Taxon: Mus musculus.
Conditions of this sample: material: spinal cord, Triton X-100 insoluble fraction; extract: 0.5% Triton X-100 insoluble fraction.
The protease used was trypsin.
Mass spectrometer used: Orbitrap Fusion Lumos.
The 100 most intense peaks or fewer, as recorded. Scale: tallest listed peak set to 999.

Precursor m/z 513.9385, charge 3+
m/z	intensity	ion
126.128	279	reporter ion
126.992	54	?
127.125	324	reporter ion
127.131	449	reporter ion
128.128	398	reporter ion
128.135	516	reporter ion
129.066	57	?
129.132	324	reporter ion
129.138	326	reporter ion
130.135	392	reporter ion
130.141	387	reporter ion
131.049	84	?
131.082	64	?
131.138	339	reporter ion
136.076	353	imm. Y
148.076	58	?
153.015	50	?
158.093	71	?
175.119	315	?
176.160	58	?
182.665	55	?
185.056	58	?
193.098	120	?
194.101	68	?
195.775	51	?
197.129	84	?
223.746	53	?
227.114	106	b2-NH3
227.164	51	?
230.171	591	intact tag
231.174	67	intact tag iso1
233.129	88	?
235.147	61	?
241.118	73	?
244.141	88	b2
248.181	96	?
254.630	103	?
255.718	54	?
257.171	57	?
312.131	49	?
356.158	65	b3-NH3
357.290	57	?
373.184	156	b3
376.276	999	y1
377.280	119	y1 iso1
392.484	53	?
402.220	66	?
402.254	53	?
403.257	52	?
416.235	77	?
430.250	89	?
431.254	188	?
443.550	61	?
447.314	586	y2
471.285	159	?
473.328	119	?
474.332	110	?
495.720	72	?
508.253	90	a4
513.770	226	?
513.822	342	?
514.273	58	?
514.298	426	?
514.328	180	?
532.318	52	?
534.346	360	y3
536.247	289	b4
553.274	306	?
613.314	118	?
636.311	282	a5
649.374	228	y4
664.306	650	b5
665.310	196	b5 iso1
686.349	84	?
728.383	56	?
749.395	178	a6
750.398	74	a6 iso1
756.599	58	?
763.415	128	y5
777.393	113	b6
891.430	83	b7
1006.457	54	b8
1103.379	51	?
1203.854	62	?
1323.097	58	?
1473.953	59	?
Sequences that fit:
1) SREYQLNDSAK(tmt), very strong
PTMs: a TMT 6/10/11-plex tag on K11
Calculated mass: 1538.7892 Da
Mass error: +2.9 ppm
Share of listed intensity explained: 65%
Bond coverage: 9 of 10
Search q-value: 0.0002
Taxon: Mus musculus
Stretches of unproven order: S1-R2